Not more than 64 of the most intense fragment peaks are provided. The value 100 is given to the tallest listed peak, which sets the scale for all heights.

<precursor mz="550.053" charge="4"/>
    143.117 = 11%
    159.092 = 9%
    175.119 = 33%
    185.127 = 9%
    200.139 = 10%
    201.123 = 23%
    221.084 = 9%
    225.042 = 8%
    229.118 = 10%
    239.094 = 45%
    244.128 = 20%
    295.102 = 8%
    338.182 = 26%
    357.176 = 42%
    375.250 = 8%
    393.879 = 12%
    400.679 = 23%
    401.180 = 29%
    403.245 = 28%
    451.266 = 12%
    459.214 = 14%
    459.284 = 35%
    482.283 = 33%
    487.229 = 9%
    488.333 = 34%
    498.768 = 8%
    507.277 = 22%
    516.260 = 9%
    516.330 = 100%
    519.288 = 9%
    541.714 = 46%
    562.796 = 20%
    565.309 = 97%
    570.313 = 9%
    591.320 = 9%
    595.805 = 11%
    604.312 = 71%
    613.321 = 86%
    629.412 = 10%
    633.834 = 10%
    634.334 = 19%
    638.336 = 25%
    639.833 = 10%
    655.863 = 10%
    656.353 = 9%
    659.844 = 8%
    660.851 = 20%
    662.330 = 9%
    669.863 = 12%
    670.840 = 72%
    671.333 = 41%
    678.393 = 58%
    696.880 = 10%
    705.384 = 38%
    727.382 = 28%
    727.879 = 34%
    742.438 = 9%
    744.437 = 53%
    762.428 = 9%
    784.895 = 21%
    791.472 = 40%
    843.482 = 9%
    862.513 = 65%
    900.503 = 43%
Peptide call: RVFLIDLN[Deamidated]STHGTFLGHIR (prob. 0.99)
Calculated monoisotopic mass: 2196.1804 Da
Share of listed intensity explained: 37%
Assignments: 516.330 b4, 613.321 y11++, 670.840 y12++, 744.437 b6, 900.503 y8, 727.879 y13++ M+1, 488.333 a4, 175.119 y1, 482.283 y4, 403.245 b3, 727.382 y13++, 784.895 y14++, 629.412 b5, 519.288 y9++, 843.482 y7, 662.330 y12-NH3++, 742.438 y6, 375.250 a3

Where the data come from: The sample comes from Homo sapiens. Sample conditions: strain: U2OS; material: whole cell lysate; method: SILAC (light vs heavy arginine), Q Exactive Top10 DDA. Protease for the digest: trypsin. Note that fragmentation was by HCD.